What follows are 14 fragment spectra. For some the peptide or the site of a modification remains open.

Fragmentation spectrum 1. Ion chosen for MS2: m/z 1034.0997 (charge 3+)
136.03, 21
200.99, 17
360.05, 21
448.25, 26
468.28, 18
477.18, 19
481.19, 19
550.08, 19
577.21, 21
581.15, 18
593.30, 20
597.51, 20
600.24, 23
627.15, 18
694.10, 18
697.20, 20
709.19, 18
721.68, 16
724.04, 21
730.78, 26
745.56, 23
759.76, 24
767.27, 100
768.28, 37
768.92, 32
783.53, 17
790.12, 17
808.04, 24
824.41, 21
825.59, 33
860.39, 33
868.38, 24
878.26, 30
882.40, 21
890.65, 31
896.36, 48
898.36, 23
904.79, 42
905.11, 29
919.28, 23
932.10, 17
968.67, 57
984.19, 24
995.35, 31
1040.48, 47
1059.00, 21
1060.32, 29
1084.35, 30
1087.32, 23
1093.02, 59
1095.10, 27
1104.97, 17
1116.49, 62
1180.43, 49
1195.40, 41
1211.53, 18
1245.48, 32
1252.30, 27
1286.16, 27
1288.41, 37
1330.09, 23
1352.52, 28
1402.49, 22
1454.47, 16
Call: NGTTYNDESSQHWDGAAAEAVEGEEGGYR
Assignment confidence: 90%
Mods: none | Molecular formula: C128H182N38O53 | Protein's organism: Trichodesmium erythraeum
Peak identities: {"imm Y": 136.03, "y5": 581.15, "y7": 767.27, "y7 iso1": 768.28, "b8-NH3 or y8-H2O": 878.26, "b16 2+": 882.40, "y8": 896.36, "y9": 995.35, "y20 2+": 1060.32, "b11-NH3": 1180.43, "y11": 1195.40, "b28-H2O 2+": 1454.47}

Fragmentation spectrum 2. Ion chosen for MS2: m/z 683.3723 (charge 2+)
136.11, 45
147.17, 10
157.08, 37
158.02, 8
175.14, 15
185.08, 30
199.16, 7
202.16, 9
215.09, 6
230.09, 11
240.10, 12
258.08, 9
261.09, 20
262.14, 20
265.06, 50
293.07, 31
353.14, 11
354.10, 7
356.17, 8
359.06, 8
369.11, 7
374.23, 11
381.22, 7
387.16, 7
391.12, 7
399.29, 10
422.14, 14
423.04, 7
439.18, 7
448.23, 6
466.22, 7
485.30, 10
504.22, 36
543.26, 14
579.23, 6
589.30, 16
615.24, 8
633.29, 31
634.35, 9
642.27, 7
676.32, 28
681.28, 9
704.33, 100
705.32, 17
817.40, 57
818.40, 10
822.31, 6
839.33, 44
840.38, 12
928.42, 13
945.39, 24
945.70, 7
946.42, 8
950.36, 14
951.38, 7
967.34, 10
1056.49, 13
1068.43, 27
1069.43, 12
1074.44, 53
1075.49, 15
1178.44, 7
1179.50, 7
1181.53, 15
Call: ALLTQYSSQINK
Assignment confidence: 99%
Mods: none | Molecular formula: C60H100N16O20 | Protein's organism: Trichodesmium erythraeum
Peak identities: {"imm Y": 136.11, "y1": 147.17, "a2": 157.08, "b2": 185.08, "y2": 261.09, "y3-H2O": 356.17, "y3": 374.23, "b4-H2O": 381.22, "b4": 399.29, "y4-NH3": 485.30, "y5": 589.30, "y6": 676.32, "y7-NH3": 822.31, "y7": 839.33, "y7 iso1": 840.38, "y8-NH3": 950.36, "y8-NH3 iso1": 951.38, "y8": 967.34, "y9": 1068.43, "y9 iso1": 1069.43, "y10": 1181.53}

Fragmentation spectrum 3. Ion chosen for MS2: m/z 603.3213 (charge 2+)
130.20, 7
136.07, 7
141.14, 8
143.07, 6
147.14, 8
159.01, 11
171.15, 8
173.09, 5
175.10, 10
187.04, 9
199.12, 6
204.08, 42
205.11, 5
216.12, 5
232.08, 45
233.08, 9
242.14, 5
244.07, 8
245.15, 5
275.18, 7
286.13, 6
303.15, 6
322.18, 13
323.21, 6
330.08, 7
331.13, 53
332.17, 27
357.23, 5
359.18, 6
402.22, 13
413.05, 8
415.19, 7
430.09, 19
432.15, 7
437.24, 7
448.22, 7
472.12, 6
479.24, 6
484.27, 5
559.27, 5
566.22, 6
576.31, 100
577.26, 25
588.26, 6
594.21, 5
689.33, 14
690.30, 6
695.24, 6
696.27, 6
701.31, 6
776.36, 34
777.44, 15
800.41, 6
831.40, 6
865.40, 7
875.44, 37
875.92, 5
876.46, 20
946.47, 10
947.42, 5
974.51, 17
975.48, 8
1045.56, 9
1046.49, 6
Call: C[Carbamidomethyl]AVVSLPFGGAK
Assignment confidence: 99%
Mods: carbamidomethylation on C1 | Molecular formula: C54H88N14O15S | Protein's organism: Trichodesmium erythraeum
Peak identities: {"y1": 147.14, "a2": 204.08, "b2": 232.08, "y3": 275.18, "a3": 303.15, "b3": 331.13, "y4": 332.17, "a4": 402.22, "b4": 430.09, "y5": 479.24, "y6-NH3": 559.27, "y6": 576.31, "y6 iso1": 577.26, "y7": 689.33, "y7 iso1": 690.30, "y8": 776.36, "y8 iso1": 777.44, "y9": 875.44, "y10": 974.51, "y10 iso1": 975.48, "y11": 1045.56, "y11 iso1": 1046.49}

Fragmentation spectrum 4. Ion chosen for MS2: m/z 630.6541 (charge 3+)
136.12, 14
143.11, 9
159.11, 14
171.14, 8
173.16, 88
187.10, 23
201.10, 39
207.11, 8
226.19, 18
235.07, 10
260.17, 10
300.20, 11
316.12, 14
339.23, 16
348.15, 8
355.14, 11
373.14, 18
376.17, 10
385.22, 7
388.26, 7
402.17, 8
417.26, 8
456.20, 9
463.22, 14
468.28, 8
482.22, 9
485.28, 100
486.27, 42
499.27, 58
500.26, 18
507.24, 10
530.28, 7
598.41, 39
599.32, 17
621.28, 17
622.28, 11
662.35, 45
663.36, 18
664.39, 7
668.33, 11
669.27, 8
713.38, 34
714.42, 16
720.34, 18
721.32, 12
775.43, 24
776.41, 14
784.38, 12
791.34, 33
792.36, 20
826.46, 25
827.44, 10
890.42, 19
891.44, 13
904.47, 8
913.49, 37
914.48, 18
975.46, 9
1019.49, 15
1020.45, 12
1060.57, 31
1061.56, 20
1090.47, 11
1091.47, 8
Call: DAGEIIQGMAIAVNMGATK
Assignment confidence: 99%
Mods: none | Molecular formula: C79H136N22O27S2 | Protein's organism: Trichodesmium erythraeum
Peak identities: {"a2": 159.11, "b2": 187.10, "b3-H2O": 226.19, "b4-H2O": 355.14, "b4": 373.14, "y4": 376.17, "b5-H2O": 468.28, "y5": 507.24, "y6": 621.28, "y7": 720.34, "b8": 784.38, "y8": 791.34, "y8 iso1": 792.36, "y9": 904.47, "y10": 975.46}

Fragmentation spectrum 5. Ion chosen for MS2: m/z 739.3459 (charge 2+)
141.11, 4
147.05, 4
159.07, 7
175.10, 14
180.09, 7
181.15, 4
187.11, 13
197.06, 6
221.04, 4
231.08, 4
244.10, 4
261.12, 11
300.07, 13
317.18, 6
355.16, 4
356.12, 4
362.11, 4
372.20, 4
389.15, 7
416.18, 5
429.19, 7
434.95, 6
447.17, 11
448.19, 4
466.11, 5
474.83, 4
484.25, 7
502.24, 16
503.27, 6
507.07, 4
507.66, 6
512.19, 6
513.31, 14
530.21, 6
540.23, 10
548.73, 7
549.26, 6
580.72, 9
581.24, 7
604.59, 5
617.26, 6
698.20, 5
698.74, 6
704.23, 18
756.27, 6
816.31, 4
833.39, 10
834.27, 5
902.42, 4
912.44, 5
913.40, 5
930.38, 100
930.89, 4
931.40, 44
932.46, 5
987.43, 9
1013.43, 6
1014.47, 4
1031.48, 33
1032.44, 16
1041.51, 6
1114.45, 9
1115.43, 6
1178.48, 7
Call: GELM[Oxidation]TPESDLVDR
Assignment confidence: 99%
Mods: oxidation on M4 | Molecular formula: C60H100N16O25S | Protein's organism: Trichodesmium erythraeum
Peak identities: {"a2": 159.07, "y1": 175.10, "b2": 187.11, "b3": 300.07, "y3-NH3": 372.20, "y3": 389.15, "b4-H2O": 429.19, "b4": 447.17, "b4 iso1": 448.19, "y4-H2O": 484.25, "y4": 502.24, "y4 iso1": 503.27, "b5-H2O": 530.21, "y10-H2O 2+": 580.72, "y5": 617.26, "y6": 704.23, "b7-H2O": 756.27, "y7-NH3": 816.31, "y7": 833.39, "y7 iso1": 834.27, "y8-H2O": 912.44, "y8": 930.38, "y9-H2O": 1013.43, "y9": 1031.48, "y9 iso1": 1032.44, "y10": 1178.48}

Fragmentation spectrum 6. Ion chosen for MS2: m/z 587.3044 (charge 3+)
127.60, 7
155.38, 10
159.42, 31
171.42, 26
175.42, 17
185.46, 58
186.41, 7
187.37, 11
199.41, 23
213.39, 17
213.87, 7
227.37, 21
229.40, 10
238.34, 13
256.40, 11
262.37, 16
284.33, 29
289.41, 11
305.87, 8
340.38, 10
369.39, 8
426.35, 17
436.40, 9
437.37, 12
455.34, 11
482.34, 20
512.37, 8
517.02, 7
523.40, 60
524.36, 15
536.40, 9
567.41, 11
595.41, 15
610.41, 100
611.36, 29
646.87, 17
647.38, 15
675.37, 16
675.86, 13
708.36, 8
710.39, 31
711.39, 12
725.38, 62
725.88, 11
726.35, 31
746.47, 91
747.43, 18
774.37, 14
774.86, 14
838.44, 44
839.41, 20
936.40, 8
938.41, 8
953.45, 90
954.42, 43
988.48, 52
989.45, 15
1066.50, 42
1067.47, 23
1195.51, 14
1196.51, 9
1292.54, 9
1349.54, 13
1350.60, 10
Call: IVPTGPEIDLDSPHNR
Assignment confidence: 99%
Mods: none | Molecular formula: C76H122N22O26 | Protein's organism: Trichodesmium erythraeum
Peak identities: {"y1": 175.42, "a2": 185.46, "b2": 213.39, "y3 2+": 213.87, "y4 2+": 262.37, "y2": 289.41, "y5 2+": 305.87, "y3": 426.35, "y14 3+": 517.02, "y4": 523.40, "y4 iso1": 524.36, "y5": 610.41, "y5 iso1": 611.36, "y11 2+": 646.87, "y12 2+": 675.37, "y6-NH3": 708.36, "y6": 725.38, "y13 2+": 725.88, "y14 2+": 774.37, "y7": 838.44, "y7 iso1": 839.41, "y8-NH3": 936.40, "y8": 953.45, "y8 iso1": 954.42, "y9": 1066.50, "y9 iso1": 1067.47, "y10": 1195.51, "y10 iso1": 1196.51, "y11": 1292.54, "y12": 1349.54, "y12 iso1": 1350.60}

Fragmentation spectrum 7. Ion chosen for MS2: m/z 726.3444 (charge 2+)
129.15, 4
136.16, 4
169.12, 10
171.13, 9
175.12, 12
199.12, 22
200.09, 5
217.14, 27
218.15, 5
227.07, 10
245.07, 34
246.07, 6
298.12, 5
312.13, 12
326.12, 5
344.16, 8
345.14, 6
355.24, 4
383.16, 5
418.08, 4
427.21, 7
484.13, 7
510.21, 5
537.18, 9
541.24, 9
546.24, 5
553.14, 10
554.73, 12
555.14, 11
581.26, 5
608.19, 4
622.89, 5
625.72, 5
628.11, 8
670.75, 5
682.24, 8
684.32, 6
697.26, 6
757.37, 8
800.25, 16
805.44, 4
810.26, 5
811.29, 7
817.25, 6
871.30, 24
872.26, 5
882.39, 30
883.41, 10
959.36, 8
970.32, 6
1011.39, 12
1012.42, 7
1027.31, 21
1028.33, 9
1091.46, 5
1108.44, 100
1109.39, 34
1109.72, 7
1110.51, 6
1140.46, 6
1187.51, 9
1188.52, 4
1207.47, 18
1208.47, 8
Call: FPVPEAETYQDR
Assignment confidence: 99%
Mods: none | Molecular formula: C65H94N16O22 | Protein's organism: Trichodesmium erythraeum
Peak identities: {"imm Y": 136.16, "y1": 175.12, "a2": 217.14, "b2-H2O": 227.07, "b2": 245.07, "b3-H2O": 326.12, "b3": 344.16, "y3": 418.08, "y9 2+": 554.73, "y4": 581.26, "y5": 682.24, "y6": 811.29, "b8": 871.30, "b8 iso1": 872.26, "y7": 882.39, "y7 iso1": 883.41, "y8": 1011.39, "y8 iso1": 1012.42, "y9-NH3": 1091.46, "y9": 1108.44, "y9 iso1": 1109.39, "y10": 1207.47, "y10 iso1": 1208.47}

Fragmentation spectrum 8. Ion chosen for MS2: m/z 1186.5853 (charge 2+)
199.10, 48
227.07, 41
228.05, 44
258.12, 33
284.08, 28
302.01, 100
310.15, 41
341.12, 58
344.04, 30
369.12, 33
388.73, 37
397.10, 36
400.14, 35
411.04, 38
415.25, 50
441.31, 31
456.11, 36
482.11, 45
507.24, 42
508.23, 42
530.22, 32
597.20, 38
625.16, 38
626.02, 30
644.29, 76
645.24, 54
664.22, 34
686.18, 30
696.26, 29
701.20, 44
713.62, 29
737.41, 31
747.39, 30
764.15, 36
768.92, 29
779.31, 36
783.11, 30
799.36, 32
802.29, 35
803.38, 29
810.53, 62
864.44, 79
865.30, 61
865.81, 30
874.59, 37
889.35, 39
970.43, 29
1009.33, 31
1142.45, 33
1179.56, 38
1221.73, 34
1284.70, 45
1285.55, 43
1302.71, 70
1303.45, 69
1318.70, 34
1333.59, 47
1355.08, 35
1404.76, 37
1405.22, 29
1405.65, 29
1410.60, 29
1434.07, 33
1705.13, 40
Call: EGDIINIDVTPILDGYHGDTSK
Assignment confidence: 90%
Mods: none | Molecular formula: C103H162N26O38 | Protein's organism: Trichodesmium erythraeum
Peak identities: {"b3-H2O": 284.08, "b3": 302.01, "b4-H2O": 397.10, "b4": 415.25, "y5": 507.24, "y6": 644.29, "b7-H2O": 737.41, "y8": 864.44, "y16 2+": 865.81, "y18-H2O 2+": 970.43, "y12": 1302.71}

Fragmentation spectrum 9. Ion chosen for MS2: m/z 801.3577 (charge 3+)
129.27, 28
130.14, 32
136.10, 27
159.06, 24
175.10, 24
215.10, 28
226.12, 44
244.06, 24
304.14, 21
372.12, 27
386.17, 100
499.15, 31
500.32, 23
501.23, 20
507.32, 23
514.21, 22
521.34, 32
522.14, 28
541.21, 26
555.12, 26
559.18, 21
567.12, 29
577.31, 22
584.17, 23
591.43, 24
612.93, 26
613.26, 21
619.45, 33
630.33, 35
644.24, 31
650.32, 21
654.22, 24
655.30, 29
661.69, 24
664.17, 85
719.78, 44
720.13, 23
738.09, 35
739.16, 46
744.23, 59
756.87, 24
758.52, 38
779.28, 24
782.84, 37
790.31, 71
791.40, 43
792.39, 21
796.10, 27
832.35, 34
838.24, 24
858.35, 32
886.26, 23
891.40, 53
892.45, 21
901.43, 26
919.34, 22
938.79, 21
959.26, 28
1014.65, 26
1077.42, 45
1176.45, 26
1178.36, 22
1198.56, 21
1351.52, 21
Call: NQENIEGHSGTGTWTC[Carbamidomethyl]MIPNR
Assignment confidence: 99%
Mods: carbamidomethylation on C16 | Molecular formula: C98H152N32O35S2 | Protein's organism: Trichodesmium erythraeum
Peak identities: {"imm W": 159.06, "y1": 175.10, "a2": 215.10, "b3": 372.12, "y3": 386.17, "y4": 499.15, "y15 3+": 559.18, "b11 2+": 584.17, "b12 2+": 612.93, "y5": 630.33, "b13-H2O 2+": 654.22, "y6": 790.31, "y6 iso1": 791.40, "y15 2+": 838.24, "y7": 891.40, "y7 iso1": 892.45, "y17 2+": 959.26, "y8": 1077.42, "y9": 1178.36}

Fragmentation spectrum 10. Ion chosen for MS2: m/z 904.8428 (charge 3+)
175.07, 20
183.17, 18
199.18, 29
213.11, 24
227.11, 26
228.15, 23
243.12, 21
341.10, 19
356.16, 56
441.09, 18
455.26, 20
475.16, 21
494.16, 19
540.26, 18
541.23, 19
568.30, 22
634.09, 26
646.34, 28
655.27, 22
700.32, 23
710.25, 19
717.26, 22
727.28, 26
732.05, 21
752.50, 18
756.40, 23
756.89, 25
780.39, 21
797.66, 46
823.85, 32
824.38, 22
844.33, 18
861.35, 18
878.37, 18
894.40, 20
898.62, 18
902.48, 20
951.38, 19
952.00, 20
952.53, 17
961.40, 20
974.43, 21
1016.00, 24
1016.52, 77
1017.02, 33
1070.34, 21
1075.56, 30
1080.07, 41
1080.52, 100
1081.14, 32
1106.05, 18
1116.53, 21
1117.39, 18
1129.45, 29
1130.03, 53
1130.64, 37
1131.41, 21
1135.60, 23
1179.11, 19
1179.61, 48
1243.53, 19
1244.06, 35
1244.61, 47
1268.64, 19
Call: LLEVVKENFELRPAGIIQNFNLR
Assignment confidence: 99%
Mods: none | Molecular formula: C124H202N34O34 | Protein's organism: Trichodesmium erythraeum
Peak identities: {"y1": 175.07, "a2": 199.18, "b2": 227.11, "b3": 356.16, "b4": 455.26, "y5-NH3": 646.34, "y12 2+": 700.32, "y13 2+": 756.89, "y15 2+": 894.40, "y16 2+": 952.00, "y17 2+": 1016.52, "y18 2+": 1080.52, "y19 2+": 1130.03, "y20 2+": 1179.61, "y21 2+": 1244.06}

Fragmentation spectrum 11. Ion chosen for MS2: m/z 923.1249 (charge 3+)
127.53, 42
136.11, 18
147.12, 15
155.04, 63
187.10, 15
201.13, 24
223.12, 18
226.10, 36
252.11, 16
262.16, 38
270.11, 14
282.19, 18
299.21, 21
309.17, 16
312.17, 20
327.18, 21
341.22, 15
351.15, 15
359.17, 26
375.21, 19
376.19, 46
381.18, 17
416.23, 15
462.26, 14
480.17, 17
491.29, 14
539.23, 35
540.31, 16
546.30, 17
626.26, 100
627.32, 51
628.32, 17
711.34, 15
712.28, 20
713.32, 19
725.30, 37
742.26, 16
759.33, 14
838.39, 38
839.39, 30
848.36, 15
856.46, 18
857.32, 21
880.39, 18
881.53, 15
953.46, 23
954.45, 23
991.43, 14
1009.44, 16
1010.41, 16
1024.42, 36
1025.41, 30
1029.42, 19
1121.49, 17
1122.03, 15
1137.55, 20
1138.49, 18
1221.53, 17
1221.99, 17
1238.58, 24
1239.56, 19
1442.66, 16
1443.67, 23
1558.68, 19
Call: GPATSINFITAHDGFTLADLVSYNDK
Assignment confidence: 99%
Mods: none | Molecular formula: C124H187N31O41 | Protein's organism: Trichodesmium erythraeum
Peak identities: {"imm Y": 136.11, "y1": 147.12, "b2": 155.04, "b3": 226.10, "y2": 262.16, "y4 2+": 270.11, "b4-H2O": 309.17, "b4": 327.18, "y3-NH3": 359.17, "y3": 376.19, "y4": 539.23, "y4 iso1": 540.31, "y5": 626.26, "y5 iso1": 627.32, "y6": 725.30, "y7": 838.39, "y15 2+ or y23 3+": 848.36, "y8": 953.46, "y9": 1024.42, "y9 iso1": 1025.41, "y20 2+": 1121.49, "y10": 1137.55, "y10 iso1": 1138.49, "y22 2+ or y11-NH3": 1221.53, "y11": 1238.58, "y11 iso1": 1239.56, "y13": 1442.66}

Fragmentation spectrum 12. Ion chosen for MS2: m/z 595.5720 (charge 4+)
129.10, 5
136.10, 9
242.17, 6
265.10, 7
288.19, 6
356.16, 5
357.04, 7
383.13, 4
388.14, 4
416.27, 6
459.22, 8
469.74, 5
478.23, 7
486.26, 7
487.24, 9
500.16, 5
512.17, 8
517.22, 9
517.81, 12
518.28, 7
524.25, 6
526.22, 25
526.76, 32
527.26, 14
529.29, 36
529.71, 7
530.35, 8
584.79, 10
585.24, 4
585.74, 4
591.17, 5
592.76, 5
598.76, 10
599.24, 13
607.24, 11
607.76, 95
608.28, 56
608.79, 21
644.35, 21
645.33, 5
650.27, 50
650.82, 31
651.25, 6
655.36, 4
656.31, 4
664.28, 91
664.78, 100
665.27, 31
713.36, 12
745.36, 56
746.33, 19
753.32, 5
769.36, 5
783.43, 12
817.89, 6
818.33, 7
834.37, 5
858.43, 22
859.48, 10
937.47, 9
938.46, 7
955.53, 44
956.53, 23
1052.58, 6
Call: QTVAEGGGVRIFETGVQYQVLK
Assignment confidence: 90%
Mods: none | Molecular formula: C106H171N29O33 | Protein's organism: Trichodesmium erythraeum
Peak identities: {"y1-H2O": 129.10, "imm Y": 136.10, "y2-H2O": 242.17, "b4-NH3": 383.13, "y4": 487.24, "b5-NH3": 512.17, "b11-H2O 2+ or b11-NH3 2+": 526.22, "b5": 529.29, "y16 3+": 598.76, "b12 2+": 608.28, "y5": 650.27, "y11 2+": 656.31, "y12 2+": 713.36, "b10-H2O": 937.47, "b10": 955.53, "b10 iso1": 956.53}

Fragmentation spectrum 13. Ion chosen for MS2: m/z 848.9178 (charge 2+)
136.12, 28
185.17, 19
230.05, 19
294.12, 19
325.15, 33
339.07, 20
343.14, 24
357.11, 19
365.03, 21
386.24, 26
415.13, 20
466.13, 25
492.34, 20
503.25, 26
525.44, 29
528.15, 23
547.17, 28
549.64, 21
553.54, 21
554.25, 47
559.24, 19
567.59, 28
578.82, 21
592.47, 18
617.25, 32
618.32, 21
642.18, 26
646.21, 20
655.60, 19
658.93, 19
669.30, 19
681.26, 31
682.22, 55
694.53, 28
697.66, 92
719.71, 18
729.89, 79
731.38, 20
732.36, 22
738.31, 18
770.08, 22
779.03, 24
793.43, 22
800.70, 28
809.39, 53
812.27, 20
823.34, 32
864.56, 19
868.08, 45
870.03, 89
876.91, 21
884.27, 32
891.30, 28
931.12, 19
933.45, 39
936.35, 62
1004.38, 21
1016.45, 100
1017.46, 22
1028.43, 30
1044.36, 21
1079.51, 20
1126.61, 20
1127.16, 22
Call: [Gln->pyro-Glu]-QQIDNVNGNLINTDR
Assignment confidence: 80%
Peak identities: {"a3": 325.15, "a5": 554.25, "b6": 681.26, "y6": 731.38, "y14 2+": 793.43, "y9": 1016.45, "y9 iso1": 1017.46, "b10": 1079.51}

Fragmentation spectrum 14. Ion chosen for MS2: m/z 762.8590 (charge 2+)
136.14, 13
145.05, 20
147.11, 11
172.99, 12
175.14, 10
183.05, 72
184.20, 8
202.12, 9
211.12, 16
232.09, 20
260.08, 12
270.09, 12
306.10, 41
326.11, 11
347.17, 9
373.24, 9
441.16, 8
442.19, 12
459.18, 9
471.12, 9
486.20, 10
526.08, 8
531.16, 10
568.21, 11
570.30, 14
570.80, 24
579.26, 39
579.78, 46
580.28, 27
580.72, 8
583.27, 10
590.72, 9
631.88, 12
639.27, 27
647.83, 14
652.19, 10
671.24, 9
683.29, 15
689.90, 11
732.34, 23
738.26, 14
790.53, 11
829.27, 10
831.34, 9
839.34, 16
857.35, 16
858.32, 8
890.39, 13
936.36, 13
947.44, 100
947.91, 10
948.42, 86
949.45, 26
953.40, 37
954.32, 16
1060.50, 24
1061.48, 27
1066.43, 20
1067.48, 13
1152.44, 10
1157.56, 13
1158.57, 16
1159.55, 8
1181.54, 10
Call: AANSDINTVAFDMR
Assignment confidence: 99%
Mods: none | Molecular formula: C63H101N19O23S | Protein's organism: Trichodesmium erythraeum
Peak identities: {"y1": 175.14, "y2": 306.10, "b4-H2O": 326.11, "b5-H2O": 441.16, "b5-NH3": 442.19, "b5": 459.18, "y4": 568.21, "y5": 639.27, "y6": 738.26, "y7": 839.34, "y8-NH3": 936.36, "y8": 953.40, "y8 iso1": 954.32, "y9": 1066.43, "y9 iso1": 1067.48, "y10": 1181.54}

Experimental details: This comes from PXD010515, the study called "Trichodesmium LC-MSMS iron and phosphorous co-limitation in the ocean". The sample was taken from Trichodesmium erythraeum IMS101. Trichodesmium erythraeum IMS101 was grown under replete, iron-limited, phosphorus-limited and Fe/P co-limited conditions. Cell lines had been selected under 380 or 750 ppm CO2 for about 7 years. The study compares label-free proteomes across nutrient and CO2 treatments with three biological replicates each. Proteins extracted, embedded in polyacrylamide tube gel, reduced, alkylated, trypsin digested, peptides extracted; label-free LC-MS/MS on Orbitrap Fusion. The sample: strain: IMS101. Protease: trypsin. Run on Orbitrap Fusion. Expect fragment mass errors of up to 0.5 m/z.